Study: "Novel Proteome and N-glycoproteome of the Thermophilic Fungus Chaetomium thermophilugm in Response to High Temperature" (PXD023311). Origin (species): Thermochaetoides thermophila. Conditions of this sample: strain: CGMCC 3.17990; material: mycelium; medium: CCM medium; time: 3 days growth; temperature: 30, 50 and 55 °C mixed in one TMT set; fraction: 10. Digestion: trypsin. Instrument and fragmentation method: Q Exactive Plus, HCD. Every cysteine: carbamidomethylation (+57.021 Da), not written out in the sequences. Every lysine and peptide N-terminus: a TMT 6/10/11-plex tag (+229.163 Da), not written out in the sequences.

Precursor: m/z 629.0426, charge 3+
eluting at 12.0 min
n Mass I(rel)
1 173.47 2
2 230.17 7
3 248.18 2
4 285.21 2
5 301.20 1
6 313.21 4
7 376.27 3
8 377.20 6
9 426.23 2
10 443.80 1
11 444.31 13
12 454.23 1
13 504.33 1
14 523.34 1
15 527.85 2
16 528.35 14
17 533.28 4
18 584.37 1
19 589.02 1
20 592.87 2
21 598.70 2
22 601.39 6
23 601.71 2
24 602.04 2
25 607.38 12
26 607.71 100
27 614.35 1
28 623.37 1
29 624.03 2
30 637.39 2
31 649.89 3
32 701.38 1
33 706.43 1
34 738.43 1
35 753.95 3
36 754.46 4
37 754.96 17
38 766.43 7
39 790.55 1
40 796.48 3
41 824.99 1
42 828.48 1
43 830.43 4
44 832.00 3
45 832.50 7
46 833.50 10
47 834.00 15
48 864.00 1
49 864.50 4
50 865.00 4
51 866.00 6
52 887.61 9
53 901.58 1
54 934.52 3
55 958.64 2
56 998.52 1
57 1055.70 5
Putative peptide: M[+15.9949]PINEPAPGKK - very strong
Mass error: -2.7 ppm; Matched intensity: 64%; Protein match: 4-hydroxyphenylpyruvate dioxygenase (CTHT_0002700, G0RZE7); Species: Chaetomium thermophilum; Precursor neutral mass: 1884.106 Da
Fragment assignments:
y1	376.27
y3	790.55
y4	887.61
y4^2	444.31
y5	958.64
y6	1055.70
y6^2	528.35
y7^2	592.87
y8^2	649.89
y9^2	706.43
y10^2	754.96
b1	377.20
b4	701.38
b5	830.43
b7	998.52
b3-CH4SO	523.34
b4-CH4SO	637.39
b5-CH4SO	766.43
b7-CH4SO	934.52
prec-CH4SO^3	607.71
prec-NH3^3	623.37
internal-PINE	454.23
whole tag	230.17